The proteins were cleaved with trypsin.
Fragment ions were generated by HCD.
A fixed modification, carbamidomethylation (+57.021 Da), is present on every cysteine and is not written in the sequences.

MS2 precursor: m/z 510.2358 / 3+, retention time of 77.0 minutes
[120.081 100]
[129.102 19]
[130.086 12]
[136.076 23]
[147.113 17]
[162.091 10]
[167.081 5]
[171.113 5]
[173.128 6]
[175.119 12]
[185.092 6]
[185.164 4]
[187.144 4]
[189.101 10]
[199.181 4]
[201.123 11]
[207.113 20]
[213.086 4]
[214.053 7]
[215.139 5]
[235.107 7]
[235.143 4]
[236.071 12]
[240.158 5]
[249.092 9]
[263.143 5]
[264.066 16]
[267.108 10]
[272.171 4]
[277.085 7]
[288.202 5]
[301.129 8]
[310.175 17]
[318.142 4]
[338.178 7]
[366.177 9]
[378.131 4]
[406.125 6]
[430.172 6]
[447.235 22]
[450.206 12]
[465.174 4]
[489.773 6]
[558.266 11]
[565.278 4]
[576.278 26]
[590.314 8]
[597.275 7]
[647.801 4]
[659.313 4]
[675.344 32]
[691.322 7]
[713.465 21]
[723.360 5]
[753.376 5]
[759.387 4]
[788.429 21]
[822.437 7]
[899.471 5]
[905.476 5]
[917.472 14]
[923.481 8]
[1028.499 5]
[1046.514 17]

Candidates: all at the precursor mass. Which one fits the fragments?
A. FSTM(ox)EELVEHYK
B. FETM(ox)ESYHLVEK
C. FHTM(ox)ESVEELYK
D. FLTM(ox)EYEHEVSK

Candidate A: FSTM(ox)EELVEHYK. b and y ions with a match: 13 for A, 4 for B, 4 for C and 2 for D.

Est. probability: 99%
Fragment ions: 120.081 imm(F), 129.102 y1-H2O, 130.086 y1-NH3, 136.076 imm(Y), 147.113 y1, 207.113 a2, 235.107 b2, 249.092 internal-TM(ox), 267.108 internal-EH, 277.085 internal-M(ox)E, 301.129 internal-HY, 310.175 y2, 318.142 b3-H2O, 338.178 y5^2, 366.177 internal-VEH, 378.131 internal-TM(ox)E, 406.125 internal-M(ox)EE, 430.172 internal-EHY, 447.235 y3, 558.266 y4-H2O, 565.278 y9-CH4SO^2, 576.278 y4, 597.275 y9^2, 647.801 y10^2, 675.344 y5, 691.322 y11^2, 788.429 y6, 917.472 y7, 1028.499 y8-H2O, 1046.514 y8